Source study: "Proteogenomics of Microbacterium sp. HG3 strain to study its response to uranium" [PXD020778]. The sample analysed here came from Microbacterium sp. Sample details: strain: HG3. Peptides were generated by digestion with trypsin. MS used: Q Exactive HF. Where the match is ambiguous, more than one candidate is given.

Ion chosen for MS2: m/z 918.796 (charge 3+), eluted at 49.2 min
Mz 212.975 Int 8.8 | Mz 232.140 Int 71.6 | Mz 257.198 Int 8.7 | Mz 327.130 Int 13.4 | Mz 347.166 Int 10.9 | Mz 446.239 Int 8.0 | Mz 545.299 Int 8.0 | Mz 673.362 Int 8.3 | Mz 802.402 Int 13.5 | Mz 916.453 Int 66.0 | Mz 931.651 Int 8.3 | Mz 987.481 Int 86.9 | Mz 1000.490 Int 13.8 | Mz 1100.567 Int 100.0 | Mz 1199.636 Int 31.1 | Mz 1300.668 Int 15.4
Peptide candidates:
1. KKSPVNWC[Carbamidomethyl]PNDQTVLANEQVVDGR: 99%
Modified residues: carbamidomethylation on C8 | Chemical formula: C117H188N36O39S | Monoisotopic mass: 2753.3555 Da | Bonds covered: 13 of 23 | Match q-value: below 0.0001 | Measured neutral mass: 2753.366 Da | Residues whose order the peaks leave open: S3-C8, P9-Q12, G23-R24
Ions assigned: 1100.567 (y10); 987.481 (y9); 232.140 (y2); 916.453 (y8); 1199.636 (y11); 1300.668 (y12); 1000.490 (b8); 802.402 (y7); 327.130 (PND internal); 347.166 (y3); 257.198 (b2); 673.362 (y6); 545.299 (y5); 446.239 (y4)